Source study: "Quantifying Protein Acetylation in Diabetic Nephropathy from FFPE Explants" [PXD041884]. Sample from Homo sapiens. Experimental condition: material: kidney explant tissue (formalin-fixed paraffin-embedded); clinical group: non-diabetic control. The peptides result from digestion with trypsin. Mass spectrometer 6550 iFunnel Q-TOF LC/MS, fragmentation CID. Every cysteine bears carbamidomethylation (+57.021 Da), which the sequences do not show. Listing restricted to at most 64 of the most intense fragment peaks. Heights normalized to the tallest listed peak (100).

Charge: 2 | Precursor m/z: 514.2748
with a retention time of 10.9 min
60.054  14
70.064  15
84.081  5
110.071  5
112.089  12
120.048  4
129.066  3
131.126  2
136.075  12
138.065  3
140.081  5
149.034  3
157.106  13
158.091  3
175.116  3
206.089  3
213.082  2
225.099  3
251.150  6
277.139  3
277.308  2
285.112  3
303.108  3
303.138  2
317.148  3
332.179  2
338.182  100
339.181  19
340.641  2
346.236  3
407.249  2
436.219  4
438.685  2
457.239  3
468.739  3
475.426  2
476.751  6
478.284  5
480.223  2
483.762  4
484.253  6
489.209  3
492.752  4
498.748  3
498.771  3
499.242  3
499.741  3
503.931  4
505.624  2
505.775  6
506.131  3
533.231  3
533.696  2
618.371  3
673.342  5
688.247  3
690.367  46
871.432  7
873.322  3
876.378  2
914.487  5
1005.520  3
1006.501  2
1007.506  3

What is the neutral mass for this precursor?
1026.535 Da, found by subtracting 1.00728 from the m/z and multiplying the difference by 2.

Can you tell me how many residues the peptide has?
A total of 8 residues.

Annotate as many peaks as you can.
- 70.064: imm P
- 110.071: imm H
- 136.075: imm Y
- 157.106: y(1)-H2O+
- 158.091: y(1)-NH3+
- 175.116: y(1)+
- 277.139: b(2)-NH3+
- 338.182: y(2)+
- 407.249: b(3)+
- 436.219: y(7)++
- 478.284: b(4)+
- 533.231: y(4)-NH3+
- 673.342: b(6)-NH3+
- 690.367: b(6)+
- 871.432: y(7)+

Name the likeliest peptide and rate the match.
RHLAPDYR
ID confidence: 98%